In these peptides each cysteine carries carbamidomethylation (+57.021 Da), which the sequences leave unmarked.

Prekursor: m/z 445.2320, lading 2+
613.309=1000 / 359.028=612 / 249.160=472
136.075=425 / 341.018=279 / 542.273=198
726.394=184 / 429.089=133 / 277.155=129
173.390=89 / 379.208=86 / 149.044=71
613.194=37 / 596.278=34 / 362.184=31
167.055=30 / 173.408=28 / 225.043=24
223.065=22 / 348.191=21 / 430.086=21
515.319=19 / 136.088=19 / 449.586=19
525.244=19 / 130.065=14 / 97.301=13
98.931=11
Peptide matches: {"YLAYGFR": 0.99}
Chemical formula: C44H60N10O10 | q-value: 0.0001 | From protein: Transketolase (tkt1, A0A0D8FXP6) | Position in protein: 218-224 | Taxon: Ferrimicrobium acidiphilum | Order taken from the database: G5-R7
Matched peaks: [(136.075, "imm(Y)"), (249.160, "a2"), (277.155, "b2"), (348.191, "b3"), (362.184, "y3-NH3"), (379.208, "y3"), (525.244, "y4-NH3"), (542.273, "y4"), (596.278, "y5-NH3"), (613.309, "y5"), (726.394, "y6")]

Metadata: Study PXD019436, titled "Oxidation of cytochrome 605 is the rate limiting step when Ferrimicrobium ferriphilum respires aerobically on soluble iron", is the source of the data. The sample was taken from Ferrimicrobium acidiphilum DSM 19497. The sample: run type: fraction series; strain: DSM 19497; material: cells; fraction: basic reverse phase fraction 12. Digestion: trypsin. The fragmentation method was HCD, and the measurements were made on Orbitrap Fusion.